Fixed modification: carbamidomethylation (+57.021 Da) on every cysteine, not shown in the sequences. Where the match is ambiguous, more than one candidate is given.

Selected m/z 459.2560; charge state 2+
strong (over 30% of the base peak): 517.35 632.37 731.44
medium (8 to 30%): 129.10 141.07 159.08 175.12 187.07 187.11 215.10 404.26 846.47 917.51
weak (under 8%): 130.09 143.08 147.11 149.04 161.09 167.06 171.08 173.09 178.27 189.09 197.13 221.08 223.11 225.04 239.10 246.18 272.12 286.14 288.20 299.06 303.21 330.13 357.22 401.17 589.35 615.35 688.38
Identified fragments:
y1 +R	175.12
y2 +K	303.21
y3 +T	404.26
y4 +L	517.35
y5 +D	632.37
y6 +V	731.44
y7 +D	846.47
b2 +AD	187.07
b3 +V	286.14
b4 +D	401.17
y5-NH3	615.35
y6-H2O^2	357.22
a2	159.08
parent	917.51
int DV-CO	187.11
int DV	215.10
Top candidate: ADVDLTKR (prob. 99%)
Calculated mass: 916.4978 Da
Share of listed intensity explained: 77%
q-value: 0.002

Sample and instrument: This one is from Drosophila melanogaster. The study identifies proteins that bind Vha68-3 in Drosophila S2 cells. HA-tagged Vha68-3 was expressed and immunoprecipitated with anti-HA beads, and bound proteins were identified by label-free LC-MS/MS and compared with a control immunoprecipitation. The proteins had been digested by trypsin. Instrument used: Orbitrap Fusion Lumos. Fragments with a clear isotope pattern were recalculated as singly charged ions.